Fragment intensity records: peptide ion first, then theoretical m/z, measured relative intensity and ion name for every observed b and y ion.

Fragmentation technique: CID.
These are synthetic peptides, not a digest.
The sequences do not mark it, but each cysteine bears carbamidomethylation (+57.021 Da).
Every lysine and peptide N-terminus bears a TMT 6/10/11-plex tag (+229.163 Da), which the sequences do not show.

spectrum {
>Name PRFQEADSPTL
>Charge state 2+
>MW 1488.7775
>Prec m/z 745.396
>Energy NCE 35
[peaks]
1) 233.150;10 = y2
2) 330.202;90 = y3
3) 417.234;60 = y4
4) 444.250;50 = b5^2
5) 479.769;30 = b6^2
6) 483.324;10 = b2
7) 537.282;999 = b7^2
8) 580.799;100 = b8^2
9) 629.325;130 = b9^2
10) 630.393;40 = b3
11) 679.849;350 = b10^2
12) 758.451;30 = b4
13) 887.494;60 = b5
14) 958.531;50 = b6
15) 1073.558;240 = b7
16) 1160.590;200 = b8
}

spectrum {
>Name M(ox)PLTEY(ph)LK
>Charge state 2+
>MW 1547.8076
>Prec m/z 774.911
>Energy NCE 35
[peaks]
1) 376.276;130 = y1
2) 377.206;270 = b1
3) 431.220;40 = y4^2
4) 474.258;659 = b2
5) 489.360;30 = y2
6) 587.342;999 = b3
7) 688.390;60 = b4
8) 732.389;100 = y3
9) 817.433;20 = b5
10) 861.432;20 = y4
11) 962.480;180 = y5
12) 1060.462;10 = b6
13) 1075.564;30 = y6
14) 1172.617;609 = y7
15) 1173.546;290 = b7
}

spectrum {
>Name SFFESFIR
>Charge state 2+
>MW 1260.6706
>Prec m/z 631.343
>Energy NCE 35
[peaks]
1) 288.203;30 = y2
2) 317.202;130 = b1
3) 435.271;40 = y3
4) 464.271;180 = b2
5) 522.303;999 = y4
6) 611.339;210 = b3
7) 651.346;80 = y5
8) 740.382;939 = b4
9) 798.414;180 = y6
10) 827.414;380 = b5
11) 945.483;250 = y7
12) 974.482;619 = b6
13) 1087.566;330 = b7
}

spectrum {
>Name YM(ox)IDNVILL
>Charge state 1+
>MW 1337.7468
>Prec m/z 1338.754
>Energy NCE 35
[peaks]
1) 393.234;20 = b1
2) 540.269;40 = b2
3) 653.353;40 = b3
4) 768.380;320 = b4
5) 882.423;190 = b5
6) 981.491;649 = b6
7) 1094.575;999 = b7
8) 1207.659;999 = b8
}

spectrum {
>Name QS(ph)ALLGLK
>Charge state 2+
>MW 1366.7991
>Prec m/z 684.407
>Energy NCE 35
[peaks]
1) 330.236;110 = y4^2
2) 358.229;250 = b1
3) 376.276;709 = y1
4) 386.778;20 = y5^2
5) 489.360;230 = y2
6) 505.796;50 = y7^2
7) 525.227;180 = b2
8) 546.381;999 = y3
9) 596.264;100 = b3
10) 659.465;839 = y4
11) 709.348;360 = b4
12) 772.549;420 = y5
13) 822.432;480 = b5
14) 843.586;969 = y6
15) 879.454;90 = b6
16) 992.538;370 = b7
17) 1010.585;120 = y7
}

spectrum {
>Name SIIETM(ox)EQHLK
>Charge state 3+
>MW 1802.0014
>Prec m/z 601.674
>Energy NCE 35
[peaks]
1) 313.713;285 = y3^2
2) 376.276;999 = y1
3) 377.742;214 = y4^2
4) 430.286;71 = b2
5) 489.360;999 = y2
6) 543.370;143 = b3
7) 566.305;285 = y7^2
8) 626.419;714 = y3
9) 657.832;571 = b9^2
10) 672.413;428 = b4
11) 714.374;285 = b10^2
12) 754.477;71 = y4
13) 773.461;143 = b5
14) 920.496;71 = b6
15) 1049.539;143 = b7
16) 1177.597;143 = b8
}

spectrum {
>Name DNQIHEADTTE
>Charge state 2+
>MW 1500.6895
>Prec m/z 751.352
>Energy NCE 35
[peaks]
1) 249.108;20 = y2
2) 345.197;80 = b1
3) 350.156;10 = y3
4) 419.224;180 = b5^2
5) 459.240;10 = b2
6) 465.183;10 = y4
7) 483.746;430 = b6^2
8) 519.264;230 = b7^2
9) 536.220;40 = y5
10) 576.778;999 = b8^2
11) 579.257;10 = y10^2
12) 587.299;140 = b3
13) 627.302;310 = b9^2
14) 665.262;60 = y6
15) 677.825;180 = b10^2
16) 700.383;470 = b4
17) 802.321;160 = y7
18) 837.442;310 = b5
19) 915.405;20 = y8
20) 966.484;200 = b6
21) 1037.521;70 = b7
22) 1152.548;40 = b8
23) 1157.507;40 = y10
}